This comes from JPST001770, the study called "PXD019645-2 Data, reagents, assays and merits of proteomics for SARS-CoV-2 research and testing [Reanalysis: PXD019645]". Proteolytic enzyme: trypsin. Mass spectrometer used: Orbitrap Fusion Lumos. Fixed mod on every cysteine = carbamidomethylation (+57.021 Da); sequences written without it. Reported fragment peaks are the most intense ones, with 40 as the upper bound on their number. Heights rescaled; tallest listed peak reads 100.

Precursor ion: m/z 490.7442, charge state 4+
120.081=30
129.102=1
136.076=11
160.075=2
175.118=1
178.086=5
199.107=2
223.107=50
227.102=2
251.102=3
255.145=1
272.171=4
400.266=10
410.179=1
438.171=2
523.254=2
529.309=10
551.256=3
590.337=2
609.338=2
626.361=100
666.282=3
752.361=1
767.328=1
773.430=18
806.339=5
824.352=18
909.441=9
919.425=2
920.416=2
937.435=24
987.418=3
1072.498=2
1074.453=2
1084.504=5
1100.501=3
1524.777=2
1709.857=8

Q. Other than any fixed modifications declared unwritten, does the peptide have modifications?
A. None to report.

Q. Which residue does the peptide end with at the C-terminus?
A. Arginine, i.e. R.

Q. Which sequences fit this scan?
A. SYGQDHLDTGLFPEKPR 0.99

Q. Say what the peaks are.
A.
- 626.361: y5
- 223.107: a2
- 120.081: immonium F
- 773.430: y6
- 136.076: immonium Y
- 529.309: y4
- 400.266: y3
- 1709.857: y15
- 272.171: y2
- 251.102: b2
- 1074.453: b10
- 609.338: y5-NH3
- 227.102: int(PE)
- 438.171: int(GQDH)
- 1524.777: y13
- 199.107: int(PE-CO)
- 175.118: y1
- 255.145: y2-NH3

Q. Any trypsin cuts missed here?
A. No missed cleavages.

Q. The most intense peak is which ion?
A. It is y5 at m/z 626.361: the last 5 residues (PEKPR), charge 1+.

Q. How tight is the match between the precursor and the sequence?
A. Error in ppm: -0.5 (calculated m/z 490.7444).

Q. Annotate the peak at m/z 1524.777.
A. m/z 1524.777 is labelled y13, which refers to the last 13 residues (DHLDTGLFPEKPR), charge 1+.